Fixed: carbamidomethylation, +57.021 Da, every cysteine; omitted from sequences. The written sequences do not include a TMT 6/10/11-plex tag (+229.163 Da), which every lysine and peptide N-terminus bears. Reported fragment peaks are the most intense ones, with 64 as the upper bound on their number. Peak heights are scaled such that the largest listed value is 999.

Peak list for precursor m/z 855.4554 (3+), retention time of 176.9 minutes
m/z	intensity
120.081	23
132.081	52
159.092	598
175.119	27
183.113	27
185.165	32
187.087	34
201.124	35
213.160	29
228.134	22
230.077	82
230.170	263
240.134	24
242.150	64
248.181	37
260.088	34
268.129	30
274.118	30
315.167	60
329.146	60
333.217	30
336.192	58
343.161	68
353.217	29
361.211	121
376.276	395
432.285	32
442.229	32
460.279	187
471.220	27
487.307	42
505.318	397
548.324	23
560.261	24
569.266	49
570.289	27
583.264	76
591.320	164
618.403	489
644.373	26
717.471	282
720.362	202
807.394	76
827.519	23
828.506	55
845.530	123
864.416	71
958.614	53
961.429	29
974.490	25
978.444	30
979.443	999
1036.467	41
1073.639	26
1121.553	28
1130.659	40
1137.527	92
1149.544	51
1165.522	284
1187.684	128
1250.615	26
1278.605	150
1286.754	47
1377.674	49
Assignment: MVMESGDWLVGGDLQVLEK
Certainty: 0.99
Not ruled out: none close
Mods: only the fixed ones; Error: +0.5 ppm; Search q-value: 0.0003; From protein: Bifunctional 3'-phosphoadenosine 5'-phosphosulfate synthase 2 (PAPSS2, O95340); Residues: 358-376; Taxon: Homo sapiens; Measured neutral mass: 2563.344 Da; Residues whose order the peaks leave open: none
Annotation:
376.28: y(1)
505.32: y(2)
618.40: y(3)
717.47: y(4)
845.53: y(5)
958.61: y(6)
1073.64: y(7)
1130.66: y(8)
1187.68: y(9)
1286.75: y(10)
361.21: b(1)
460.28: b(2)
591.32: b(3)
720.36: b(4)
807.39: b(5)
864.42: b(6)
979.44: b(7)
1165.52: b(8)
1278.61: b(9)
1377.67: b(10)
487.31: y(2)-H2O
827.52: y(5)-H2O
828.51: y(5)-NH3
961.43: b(7)-H2O
333.22: a(1)
432.29: a(2)
1137.53: a(8)
1250.62: a(9)
185.17: internal LV-CO
213.16: internal LV
228.13: internal QV
230.08: internal GGD
242.15: internal LQ
260.09: internal SGD
329.15: internal VGGD
343.16: internal GGDL
159.09: imm(W)
230.17: tag ion

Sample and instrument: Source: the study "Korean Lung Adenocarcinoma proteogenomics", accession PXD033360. The specimen is from Homo sapiens. Sample details: material: lung tissue; clinical group: never-smoker lung adenocarcinoma without EGFR or ALK alteration; extract: tryptic peptides, high-pH reversed-phase fraction, global proteome; fraction: 20. Digestion was done with trypsin. Measured on Q Exactive (HCD).